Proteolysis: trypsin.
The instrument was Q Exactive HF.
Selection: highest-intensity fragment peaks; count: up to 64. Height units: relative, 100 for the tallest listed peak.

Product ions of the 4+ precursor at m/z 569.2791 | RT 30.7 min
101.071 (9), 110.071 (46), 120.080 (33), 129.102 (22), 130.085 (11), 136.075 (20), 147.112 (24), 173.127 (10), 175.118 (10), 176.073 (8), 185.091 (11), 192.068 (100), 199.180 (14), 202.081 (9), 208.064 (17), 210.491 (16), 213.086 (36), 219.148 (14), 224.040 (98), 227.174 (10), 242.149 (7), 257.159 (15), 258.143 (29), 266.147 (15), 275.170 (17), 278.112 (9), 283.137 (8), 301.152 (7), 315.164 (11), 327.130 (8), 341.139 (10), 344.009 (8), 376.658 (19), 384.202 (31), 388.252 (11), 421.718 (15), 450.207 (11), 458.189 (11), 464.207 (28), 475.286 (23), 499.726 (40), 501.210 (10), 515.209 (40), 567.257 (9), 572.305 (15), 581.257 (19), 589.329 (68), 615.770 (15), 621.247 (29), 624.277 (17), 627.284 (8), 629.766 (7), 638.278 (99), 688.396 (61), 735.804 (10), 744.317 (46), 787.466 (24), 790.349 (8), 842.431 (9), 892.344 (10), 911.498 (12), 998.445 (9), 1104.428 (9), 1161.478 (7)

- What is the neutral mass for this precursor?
  Mass (neutral) 2273.087 Da, computed as (m/z − 1.00728) × 4.

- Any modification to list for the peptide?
  Nope.

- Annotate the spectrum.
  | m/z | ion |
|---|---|
| 147.112 | y1 +K |
| 275.170 | y2 +Q |
| 388.252 | y3 +L |
| 475.286 | y4 +S |
| 589.329 | y5 +N |
| 688.396 | y6 +V |
| 787.466 | y7 +V |
| 384.202 | b3 +FVH |
| 627.284 | b6 +GGE |
| 790.349 | b7 +Y |
| 464.207 | b8^2 +H |
| 998.445 | b9 +A |
| 499.726 | b9^2 |
| 581.257 | b10^2 +Y |
| 638.278 | b11^2 +N |
| 744.317 | b13^2 +PD |
| 129.102 | y1-H2O |
| 130.085 | y1-NH3 |
| 257.159 | y2-H2O |
| 258.143 | y2-NH3 |
| 572.305 | y5-NH3 |
| 629.766 | b11-NH3^2 |
| 735.804 | b13-NH3^2 |
| 219.148 | a2 |
| 185.091 | internal PD-CO |
| 202.081 | internal NS |
| 213.086 | internal PD |
| 242.149 | internal LQ |
| 278.112 | internal YN |
| 283.137 | internal VNS-H2O |
| 301.152 | internal VNS |
| 315.164 | internal NSL |
| 327.130 | internal NPD |
| 501.210 | internal EYHA |
| 101.071 | imm(Q) |
| 110.071 | imm(H) |
| 120.080 | imm(F) |
| 136.075 | imm(Y) |

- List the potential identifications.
  FVHGGEYHAYNPDVVNSLQK
Reliability: 0.99

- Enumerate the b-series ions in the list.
  b3, b6, b7, b8, b9, b10, b11 and b13.

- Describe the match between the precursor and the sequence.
  Compared with the calculated m/z (569.2789), the error amounts to +0.3 ppm.

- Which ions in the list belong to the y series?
  y1, y2, y3, y4, y5, y6 and y7.

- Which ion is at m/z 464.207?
  The peak at m/z 464.207 is assigned to b8^2, which represents the first 8 residues (FVHGGEYH), charge 2+.